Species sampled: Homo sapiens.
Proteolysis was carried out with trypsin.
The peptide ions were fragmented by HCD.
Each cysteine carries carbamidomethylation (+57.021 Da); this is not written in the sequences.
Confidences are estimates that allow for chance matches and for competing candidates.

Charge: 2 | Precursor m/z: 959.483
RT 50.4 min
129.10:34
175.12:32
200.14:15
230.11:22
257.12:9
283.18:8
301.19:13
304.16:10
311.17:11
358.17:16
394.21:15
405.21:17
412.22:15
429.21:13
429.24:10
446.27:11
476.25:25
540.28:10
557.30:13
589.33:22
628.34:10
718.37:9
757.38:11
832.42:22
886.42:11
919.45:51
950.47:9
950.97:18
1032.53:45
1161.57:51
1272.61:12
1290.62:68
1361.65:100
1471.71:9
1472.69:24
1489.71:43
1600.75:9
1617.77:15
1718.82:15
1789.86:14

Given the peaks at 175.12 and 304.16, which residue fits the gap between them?
Observed 129.04, residue mass 129.04, matched to glutamate (E).

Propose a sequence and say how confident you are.
KATQQAEQ[+0.9840]LSNELATER
Estimated confidence: firm, 99%

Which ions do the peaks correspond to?
1361.65 -> y12, 1290.62 -> y11, 919.45 -> y8, 1161.57 -> y10, 1032.53 -> y9, 1489.71 -> y13, 175.12 -> y1, 476.25 -> y4, 1472.69 -> y13-NH3, 832.42 -> y7, 230.11 -> internal TQ, 589.33 -> y5, 950.97 -> precursor-NH3++, 405.21 -> y3, 358.17 -> internal TQQ, 412.22 -> b4-NH3, 1718.82 -> y15, 200.14 -> b2, 1617.77 -> y14, 1789.86 -> y16, 429.21 -> internal ATQQ, 557.30 -> b5, 301.19 -> b3, 1272.61 -> y11-H2O, 757.38 -> b7, 886.42 -> b8, 628.34 -> b6, 540.28 -> b5-NH3, 304.16 -> y2, 429.24 -> b4, 1600.75 -> y14-NH3, 1471.71 -> y13-H2O, 718.37 -> y6, 257.12 -> internal QQ, 950.47 -> precursor-H2O++, 283.18 -> b3-H2O

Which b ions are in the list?
b2, b3, b4, b5, b6, b7 and b8.

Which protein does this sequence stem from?
Myosin-11 (MYH11, P35749), residues 1761 to 1777.

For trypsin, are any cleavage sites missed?
1 left uncut: after K1.

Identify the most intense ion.
The peak at m/z 1361.65 belongs to y12, i.e. the last 12 residues (AEQLSNELATER), charge 1+.